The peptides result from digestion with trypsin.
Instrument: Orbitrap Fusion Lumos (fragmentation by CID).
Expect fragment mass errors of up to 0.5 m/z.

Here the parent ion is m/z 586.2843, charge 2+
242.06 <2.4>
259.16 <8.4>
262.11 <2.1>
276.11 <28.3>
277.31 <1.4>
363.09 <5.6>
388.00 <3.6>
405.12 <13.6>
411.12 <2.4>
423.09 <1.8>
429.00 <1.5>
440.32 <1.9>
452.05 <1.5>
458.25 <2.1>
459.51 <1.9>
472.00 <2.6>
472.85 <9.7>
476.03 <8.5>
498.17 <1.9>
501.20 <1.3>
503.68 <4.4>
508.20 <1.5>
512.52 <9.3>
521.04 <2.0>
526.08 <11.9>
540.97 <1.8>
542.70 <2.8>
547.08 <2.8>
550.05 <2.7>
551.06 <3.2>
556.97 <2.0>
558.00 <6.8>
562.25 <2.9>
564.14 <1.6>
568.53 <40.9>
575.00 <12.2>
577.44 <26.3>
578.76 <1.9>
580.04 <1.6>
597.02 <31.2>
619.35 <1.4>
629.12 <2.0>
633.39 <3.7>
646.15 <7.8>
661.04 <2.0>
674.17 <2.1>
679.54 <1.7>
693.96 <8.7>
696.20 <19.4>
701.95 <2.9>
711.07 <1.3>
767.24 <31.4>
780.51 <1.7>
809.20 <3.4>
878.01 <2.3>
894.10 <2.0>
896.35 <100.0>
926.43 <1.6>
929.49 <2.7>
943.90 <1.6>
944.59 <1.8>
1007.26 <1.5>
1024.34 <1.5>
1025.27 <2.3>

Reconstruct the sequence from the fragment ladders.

For precursor m/z 586.2843 and charge 2+: neutral mass 1170.554 Da.

y series | from C-terminus | start H2O + H+ (19.018):
y2 262.11: +243.09 = maybe D + K/Q, or E + N, or G + W, or R + S; order not shown
y3 363.09: +100.98 = T
y4 526.08: +162.99 = Y
y5 597.02: +70.94 = A
y6 696.20: +99.18 = V
y7 767.24: +71.04 = A
y8 896.35: +129.11 = E
MH+ minus the last y ion: 275.21 = maybe F + K/Q, or K/Q + M(+15.99); order not shown

Here is the b series, read from the N-terminus and starting from a proton (1.007):
b2 276.11: +275.10 = maybe F + K/Q, or K/Q + M(+15.99); order not shown
b3 405.12: +129.01 = E
b4 476.03: +70.91 = A
b5 575.00: +98.97 = V
b6 646.15: +71.15 = A
b7 809.20: +163.05 = Y
b9 1025.27: +216.07 = maybe D + T, or E + S; order not shown
Difference between MH+ less water and the last b ion: 128.28 = K/Q

The complement of y 262.11 lies 114.81 from b 1025.27: D

That gives <275.10>EAVAYTD(K/Q); these steps do not settle the rest.

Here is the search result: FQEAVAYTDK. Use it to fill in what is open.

The gap of 275.10 is FQ, calculated 275.127.
Its calculated mass is 1170.556 Da, and the precursor gives 1170.554.

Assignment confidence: very strong, 99%
Annotation:
y2	262.11
b2	276.11
y3	363.09
b3-17	388.00
b3	405.12
b4	476.03
y9-18(2+)	503.68
y9(2+)	512.52
y4	526.08
a5	547.08
b5	575.00
prec-18(2+)	577.44
y5	597.02
b6	646.15
y6	696.20
y7	767.24
b7	809.20
y8	896.35
b9	1025.27